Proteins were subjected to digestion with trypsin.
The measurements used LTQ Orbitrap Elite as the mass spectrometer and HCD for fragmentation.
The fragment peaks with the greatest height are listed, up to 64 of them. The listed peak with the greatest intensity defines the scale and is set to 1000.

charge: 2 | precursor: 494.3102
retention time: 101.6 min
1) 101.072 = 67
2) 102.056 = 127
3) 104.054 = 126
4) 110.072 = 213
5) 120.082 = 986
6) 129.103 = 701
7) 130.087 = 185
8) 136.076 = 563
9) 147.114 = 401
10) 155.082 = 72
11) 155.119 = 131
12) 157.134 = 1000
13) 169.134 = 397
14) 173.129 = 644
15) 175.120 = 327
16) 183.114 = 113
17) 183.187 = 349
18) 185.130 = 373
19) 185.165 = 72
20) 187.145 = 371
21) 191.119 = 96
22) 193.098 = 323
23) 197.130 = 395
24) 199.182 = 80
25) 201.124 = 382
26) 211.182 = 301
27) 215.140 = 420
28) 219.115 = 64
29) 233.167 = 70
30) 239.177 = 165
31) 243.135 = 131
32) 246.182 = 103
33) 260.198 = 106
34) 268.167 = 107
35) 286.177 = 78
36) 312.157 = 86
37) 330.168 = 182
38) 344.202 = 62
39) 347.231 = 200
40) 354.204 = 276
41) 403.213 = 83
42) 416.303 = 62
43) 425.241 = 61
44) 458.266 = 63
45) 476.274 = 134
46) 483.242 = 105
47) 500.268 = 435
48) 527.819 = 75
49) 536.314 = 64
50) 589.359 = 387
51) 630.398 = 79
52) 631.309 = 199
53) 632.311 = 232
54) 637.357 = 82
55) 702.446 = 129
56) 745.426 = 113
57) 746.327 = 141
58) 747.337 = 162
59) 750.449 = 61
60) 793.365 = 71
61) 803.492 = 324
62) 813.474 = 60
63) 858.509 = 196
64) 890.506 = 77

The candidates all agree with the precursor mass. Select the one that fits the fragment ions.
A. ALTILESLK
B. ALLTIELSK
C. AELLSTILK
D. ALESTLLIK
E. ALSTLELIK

A

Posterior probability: 0.99
Interpreted peaks:
ion	m/z
y1	147.11
y2	260.20
y3	347.23
y4	476.27
y5	589.36
y6	702.45
y7	803.49
b2	185.13
b3	286.18
y1-H2O	129.10
y1-NH3	130.09
y4-H2O	458.27
b3-H2O	268.17
a2	157.13
LES-H2O internal	312.16
LES internal	330.17
Imm-E	102.06